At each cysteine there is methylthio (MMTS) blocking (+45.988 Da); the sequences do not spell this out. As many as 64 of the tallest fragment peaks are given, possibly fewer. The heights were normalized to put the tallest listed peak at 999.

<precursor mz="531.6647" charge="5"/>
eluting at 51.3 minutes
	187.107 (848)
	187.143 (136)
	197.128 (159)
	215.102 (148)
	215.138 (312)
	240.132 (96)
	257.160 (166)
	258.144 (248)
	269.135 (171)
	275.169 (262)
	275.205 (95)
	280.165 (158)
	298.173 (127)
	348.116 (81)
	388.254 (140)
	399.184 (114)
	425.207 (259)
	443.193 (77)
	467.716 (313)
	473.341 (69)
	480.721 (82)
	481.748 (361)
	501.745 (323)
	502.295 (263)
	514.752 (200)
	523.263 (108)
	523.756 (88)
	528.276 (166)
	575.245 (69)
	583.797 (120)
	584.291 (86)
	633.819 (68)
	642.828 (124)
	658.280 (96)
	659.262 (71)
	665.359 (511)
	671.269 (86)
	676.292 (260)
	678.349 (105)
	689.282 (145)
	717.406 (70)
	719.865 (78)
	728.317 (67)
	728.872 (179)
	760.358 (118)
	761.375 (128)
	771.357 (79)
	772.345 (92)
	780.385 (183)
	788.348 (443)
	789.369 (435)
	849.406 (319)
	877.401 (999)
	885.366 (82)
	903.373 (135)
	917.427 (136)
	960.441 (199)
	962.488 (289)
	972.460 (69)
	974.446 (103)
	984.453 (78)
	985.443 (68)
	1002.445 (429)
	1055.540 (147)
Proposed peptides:
1) DVDDNRTSVPVTATQGSGHEDVVKK, highly likely, 90%
Modified residues: none
Molecular formula: C109H180N34O43
Precursor mass error: -2.7 ppm
Share of listed intensity explained: 29%
Source protein: Uncharacterized protein YHR097C (YHR097C, P38809)
Residues: 322-346
Organism: Saccharomyces cerevisiae
Precursor neutral mass: 2653.287 Da
Residues whose order the peaks leave open: D1-V2, D3-S8, P10-V11, T14-Q15, G16-H19, E20-D21
Fragment annotation:
	187.107 (848) a(2)
	187.143 (136) unknown
	197.128 (159) unknown
	215.102 (148) b(2)
	215.138 (312) unknown
	240.132 (96) unknown
	257.160 (166) unknown
	258.144 (248) unknown
	269.135 (171) unknown
	275.169 (262) unknown
	275.205 (95) y(2)
	280.165 (158) internal-PVT-H2O
	298.173 (127) internal-PVT
	348.116 (81) unknown
	388.254 (140) unknown
	399.184 (114) unknown
	425.207 (259) unknown
	443.193 (77) b(8)-H2O++
	467.716 (313) unknown
	473.341 (69) y(4)
	480.721 (82) unknown
	481.748 (361) unknown
	501.745 (323) unknown
	502.295 (263) unknown
	514.752 (200) unknown
	523.263 (108) unknown
	523.756 (88) unknown
	528.276 (166) y(10)++
	575.245 (69) unknown
	583.797 (120) y(11)-NH3++
	584.291 (86) unknown
	633.819 (68) y(12)-H2O++
	642.828 (124) y(12)++
	658.280 (96) unknown
	659.262 (71) unknown
	665.359 (511) unknown
	671.269 (86) unknown
	676.292 (260) unknown
	678.349 (105) y(13)++
	689.282 (145) unknown
	717.406 (70) y(6)
	719.865 (78) y(14)-H2O++
	728.317 (67) unknown
	728.872 (179) y(14)++
	760.358 (118) unknown
	761.375 (128) unknown
	771.357 (79) unknown
	772.345 (92) unknown
	780.385 (183) unknown
	788.348 (443) unknown
	789.369 (435) unknown
	849.406 (319) unknown
	877.401 (999) unknown
	885.366 (82) b(8)-H2O
	903.373 (135) b(8)
	917.427 (136) unknown
	960.441 (199) b(19)-H2O++
	962.488 (289) unknown
	972.460 (69) unknown
	974.446 (103) a(9)
	984.453 (78) unknown
	985.443 (68) unknown
	1002.445 (429) b(9)
	1055.540 (147) y(10)

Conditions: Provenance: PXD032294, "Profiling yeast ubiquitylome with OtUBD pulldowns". The material is from Saccharomyces cerevisiae. Proteolytic enzyme: trypsin. The instrument was Q Exactive.